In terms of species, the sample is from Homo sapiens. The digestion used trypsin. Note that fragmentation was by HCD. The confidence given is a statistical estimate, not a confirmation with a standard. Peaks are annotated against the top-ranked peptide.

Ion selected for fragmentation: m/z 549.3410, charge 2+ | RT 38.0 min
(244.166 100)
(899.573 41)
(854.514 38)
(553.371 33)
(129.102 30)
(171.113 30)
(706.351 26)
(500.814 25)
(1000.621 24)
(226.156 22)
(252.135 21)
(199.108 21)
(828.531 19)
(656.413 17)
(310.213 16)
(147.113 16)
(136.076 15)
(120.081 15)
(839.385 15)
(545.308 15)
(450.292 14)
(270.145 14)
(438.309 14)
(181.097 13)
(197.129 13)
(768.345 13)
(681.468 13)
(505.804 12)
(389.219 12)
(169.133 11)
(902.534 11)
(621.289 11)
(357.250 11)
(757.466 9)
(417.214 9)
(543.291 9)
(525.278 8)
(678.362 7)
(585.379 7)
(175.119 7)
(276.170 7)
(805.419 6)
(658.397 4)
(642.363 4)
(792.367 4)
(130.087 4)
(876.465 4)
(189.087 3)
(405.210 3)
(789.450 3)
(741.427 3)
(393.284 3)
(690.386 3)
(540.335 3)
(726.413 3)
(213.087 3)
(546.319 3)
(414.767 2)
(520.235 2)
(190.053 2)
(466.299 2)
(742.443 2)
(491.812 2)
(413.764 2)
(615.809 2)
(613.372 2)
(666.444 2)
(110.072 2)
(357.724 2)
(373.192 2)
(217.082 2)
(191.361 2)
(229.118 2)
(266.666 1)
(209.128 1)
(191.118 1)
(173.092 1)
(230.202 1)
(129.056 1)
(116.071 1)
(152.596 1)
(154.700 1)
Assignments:
- y2, 244.17
- y8, 899.57
- b8, 854.51
- y5, 553.37
- y1-H2O, 129.10
- a2, 171.11
- y9(2+), 500.81
- y9, 1000.62
- y2-H2O, 226.16
- b3-H2O, 252.14
- b2, 199.11
- y7, 828.53
- int PVL, 310.21
- y1, 147.11
- Imm-F, 120.08
- b5, 545.31
- y8(2+), 450.29
- b3, 270.15
- y4-H2O, 438.31
- b2-H2O, 181.10
- int PV, 197.13
- y6, 681.47
- a4, 389.22
- int PV-CO, 169.13
- y3, 357.25
- b4, 417.21
- int FK, 276.17
- b6, 642.36
- y1-NH3, 130.09
- b7, 741.43
- prec-H2O(2+), 540.34
- y7(2+), 414.77
- y9-H2O(2+), 491.81
- int TA, 173.09
Possible identities:
1) PTAFKPVLPK, 99%
Mods: none | Monoisotopic mass: 1096.6645 Da | Mass error: +2.7 ppm | Explained intensity: 72% | Source protein: Leucine zipper putative tumor suppressor 2 (LZTS2, Q9BRK4) | Protein positions: 145-154 | Protein's organism: Homo sapiens | Order taken from the database: none